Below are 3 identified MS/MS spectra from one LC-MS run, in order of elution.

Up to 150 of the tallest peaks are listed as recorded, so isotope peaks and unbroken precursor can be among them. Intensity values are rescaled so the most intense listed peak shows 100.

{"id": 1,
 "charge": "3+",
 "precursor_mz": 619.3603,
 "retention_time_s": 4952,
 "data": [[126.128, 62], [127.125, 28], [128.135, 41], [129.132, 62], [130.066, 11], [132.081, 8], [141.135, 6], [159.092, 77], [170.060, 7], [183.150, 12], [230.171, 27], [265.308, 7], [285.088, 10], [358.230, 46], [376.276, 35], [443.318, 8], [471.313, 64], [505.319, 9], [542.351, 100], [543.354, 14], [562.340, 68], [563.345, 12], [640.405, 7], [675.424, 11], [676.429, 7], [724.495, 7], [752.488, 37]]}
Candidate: [+229.1629]-QLAPIWDQLGEK[+229.1629]
Assignment confidence: confident
Fragment matches: 126.13 tag reporter, 127.13 tag reporter, 128.14 tag reporter, 129.13 tag reporter, 159.09 Imm-W, 230.17 whole tag, 358.23 b1+, 376.28 y1+, 443.32 a2+, 471.31 b2+, 505.32 y2+, 542.35 b3+, 543.35 b3+ 13C, 562.34 y3+, 563.35 y3+ 13C, 675.42 y4+, 676.43 y4+ 13C, 724.50 a5+, 752.49 b5+

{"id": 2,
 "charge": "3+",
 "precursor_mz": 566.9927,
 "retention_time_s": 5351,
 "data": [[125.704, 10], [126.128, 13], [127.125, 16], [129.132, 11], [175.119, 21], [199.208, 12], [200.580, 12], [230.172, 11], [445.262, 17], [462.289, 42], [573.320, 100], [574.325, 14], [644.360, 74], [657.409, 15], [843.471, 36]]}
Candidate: [+229.1629]-TNQAIVDAALNALR
Assignment confidence: fairly confident
Fragment matches: 126.13 tag reporter, 127.13 tag reporter, 129.13 tag reporter, 175.12 y1+, 230.17 whole tag, 445.26 b2+, 573.32 b3+, 574.33 b3+ 13C, 644.36 b4+, 657.41 y6+, 843.47 y8+

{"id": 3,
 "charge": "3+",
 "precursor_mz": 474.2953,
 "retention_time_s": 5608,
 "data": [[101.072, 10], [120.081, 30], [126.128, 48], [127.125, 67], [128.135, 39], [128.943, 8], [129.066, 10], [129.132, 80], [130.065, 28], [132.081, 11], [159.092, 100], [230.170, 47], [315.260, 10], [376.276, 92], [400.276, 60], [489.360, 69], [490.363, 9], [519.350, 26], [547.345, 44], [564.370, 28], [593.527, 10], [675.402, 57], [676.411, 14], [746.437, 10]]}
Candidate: [+229.1629]-LGFQAWLK[+229.1629]
Assignment confidence: confident
Fragment matches: 101.07 Imm-Q, 120.08 Imm-F, 126.13 tag reporter, 127.13 tag reporter, 128.14 tag reporter, 129.13 tag reporter, 159.09 Imm-W, 230.17 whole tag, 315.26 a1+, 376.28 y1+, 400.28 b2+, 489.36 y2+, 490.36 y2+ 13C, 519.35 a3+, 547.35 b3+, 675.40 b4+, 676.41 b4+ 13C, 746.44 b5+

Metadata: The sample under study is from Danio rerio. The protein sample was treated with trypsin for digestion. Instrument | Q Exactive.